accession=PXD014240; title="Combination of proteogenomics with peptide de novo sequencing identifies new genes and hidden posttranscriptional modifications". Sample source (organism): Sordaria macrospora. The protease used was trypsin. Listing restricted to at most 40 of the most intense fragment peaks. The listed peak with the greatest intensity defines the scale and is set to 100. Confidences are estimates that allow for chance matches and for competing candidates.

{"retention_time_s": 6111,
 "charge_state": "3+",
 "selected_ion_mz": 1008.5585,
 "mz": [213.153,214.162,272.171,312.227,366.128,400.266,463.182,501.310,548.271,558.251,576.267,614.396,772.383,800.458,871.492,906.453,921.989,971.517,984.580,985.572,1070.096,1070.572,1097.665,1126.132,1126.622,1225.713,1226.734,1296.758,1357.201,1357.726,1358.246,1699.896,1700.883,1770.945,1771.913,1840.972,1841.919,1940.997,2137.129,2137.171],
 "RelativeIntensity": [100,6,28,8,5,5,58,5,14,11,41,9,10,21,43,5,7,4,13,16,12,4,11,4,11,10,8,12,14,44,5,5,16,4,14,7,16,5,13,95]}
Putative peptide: VLVPSYDLPVVAAGW(diox)QAQLIAGELTKPR 0.85
Formula: C139H223N35O40 | Precursor mass error: +1.5 ppm | Bonds covered: 14 of 27 | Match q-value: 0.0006
Annotated peaks:
272.17	y2
400.27	y3
501.31	y4
614.40	y5
800.46	y7
871.49	y8
984.58	y9
1097.67	y10
1225.71	y11
1296.76	y12
1699.90	y15
1770.95	y16
2137.17	y20
312.23	b3
366.13	internal-SYD
463.18	internal-PSYD
576.27	internal-PSYDL